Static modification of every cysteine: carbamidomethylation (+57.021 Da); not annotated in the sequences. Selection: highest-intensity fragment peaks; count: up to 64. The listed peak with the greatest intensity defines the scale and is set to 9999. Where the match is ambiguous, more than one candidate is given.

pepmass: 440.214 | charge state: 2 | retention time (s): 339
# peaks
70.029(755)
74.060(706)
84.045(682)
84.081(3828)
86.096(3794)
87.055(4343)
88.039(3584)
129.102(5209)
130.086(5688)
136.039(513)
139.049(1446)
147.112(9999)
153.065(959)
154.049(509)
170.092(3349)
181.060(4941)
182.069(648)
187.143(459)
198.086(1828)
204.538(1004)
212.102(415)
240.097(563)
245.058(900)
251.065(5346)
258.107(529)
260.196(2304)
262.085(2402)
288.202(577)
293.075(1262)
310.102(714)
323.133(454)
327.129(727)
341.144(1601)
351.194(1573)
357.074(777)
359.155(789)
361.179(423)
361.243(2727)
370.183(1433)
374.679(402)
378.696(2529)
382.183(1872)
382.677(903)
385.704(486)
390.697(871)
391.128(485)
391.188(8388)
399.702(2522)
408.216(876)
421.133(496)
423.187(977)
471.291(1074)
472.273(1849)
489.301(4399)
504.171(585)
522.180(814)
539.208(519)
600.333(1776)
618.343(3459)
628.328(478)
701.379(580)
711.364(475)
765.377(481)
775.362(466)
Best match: NM(+15.99)EQTIK
Match confidence: 99%
Modified residues: oxidation on M2
Chemical formula: C35H62N10O14S
Theoretical neutral mass: 878.4168 Da
Share of listed intensity explained: 54%
Precursor neutral mass: 878.413 Da
Residues whose order the peaks leave open: none
Fragment assignments: 74.060 -> immonium T, 84.045 -> immonium E-H2O, 84.081 -> immonium K-NH3, 86.096 -> immonium L/I, 87.055 -> a1, 129.102 -> y1-H2O, 130.086 -> y1-NH3, 147.112 -> y1, 198.086 -> b2-CH4SO, 245.058 -> b2-NH3, 260.196 -> y2, 262.085 -> b2, 327.129 -> b3-CH4SO, 341.144 -> EQT-H2O internal, 359.155 -> EQT internal, 361.243 -> y3, 374.679 -> y6-NH3 2+, 391.128 -> b3, 408.216 -> parent-CH4SO 2+, 471.291 -> y4-H2O, 472.273 -> y4-NH3, 489.301 -> y4, 600.333 -> y5-H2O, 618.343 -> y5, 701.379 -> y6-CH4SO, 765.377 -> y6

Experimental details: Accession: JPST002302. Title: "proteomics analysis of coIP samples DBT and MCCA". The material is from Mus musculus. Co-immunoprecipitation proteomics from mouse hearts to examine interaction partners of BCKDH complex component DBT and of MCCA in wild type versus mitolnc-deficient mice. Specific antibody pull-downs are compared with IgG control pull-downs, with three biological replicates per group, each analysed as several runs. Recorded for this sample: genotype: wild type; treatment: anti-DBT antibody pull-down. Proteolysis: trypsin. The instrument was Q Exactive, and the fragmentation method was HCD.